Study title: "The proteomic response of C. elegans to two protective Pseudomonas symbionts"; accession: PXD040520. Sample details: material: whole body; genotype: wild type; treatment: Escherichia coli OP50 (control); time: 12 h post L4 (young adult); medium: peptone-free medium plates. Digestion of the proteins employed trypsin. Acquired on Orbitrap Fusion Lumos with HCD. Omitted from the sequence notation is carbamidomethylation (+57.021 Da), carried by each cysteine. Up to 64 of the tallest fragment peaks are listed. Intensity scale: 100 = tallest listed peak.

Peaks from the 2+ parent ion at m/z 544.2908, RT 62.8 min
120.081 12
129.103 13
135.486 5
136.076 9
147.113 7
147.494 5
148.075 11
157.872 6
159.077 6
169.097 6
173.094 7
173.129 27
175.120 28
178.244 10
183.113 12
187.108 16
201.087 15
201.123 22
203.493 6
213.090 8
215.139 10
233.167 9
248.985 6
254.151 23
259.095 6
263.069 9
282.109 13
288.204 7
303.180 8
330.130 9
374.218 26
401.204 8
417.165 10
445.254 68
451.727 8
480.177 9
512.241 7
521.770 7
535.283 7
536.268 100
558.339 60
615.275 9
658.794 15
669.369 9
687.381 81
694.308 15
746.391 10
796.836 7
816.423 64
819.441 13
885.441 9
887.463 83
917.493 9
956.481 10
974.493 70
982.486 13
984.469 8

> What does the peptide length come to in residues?
10 residues.

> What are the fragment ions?
ion	m/z
y1 +R	175.12
y2 +Q	303.18
y3 +A	374.22
y4 +A	445.25
y5 +I	558.34
y6 +E	687.38
y7 +E	816.42
y8 +A	887.46
y9 +S	974.49
b2 +LS	201.12
b4 +AE	401.20
y6-H2O	669.37
y9-H2O	956.48
b2-H2O	183.11
b3-H2O	254.15
b5-H2O	512.24
a2	173.13
precursor-H2O 2+	535.28
int SA	159.08
int AE-CO	173.09
int AE	201.09
int EE	259.10
int AEE	330.13
int SAEE	417.17

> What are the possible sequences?
LSAEEIAAQR [0.99]

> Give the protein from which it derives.
Uncharacterized protein ZC262.2 (ZC262.2, P34594), residues 113 to 122.

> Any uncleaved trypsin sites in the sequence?
None.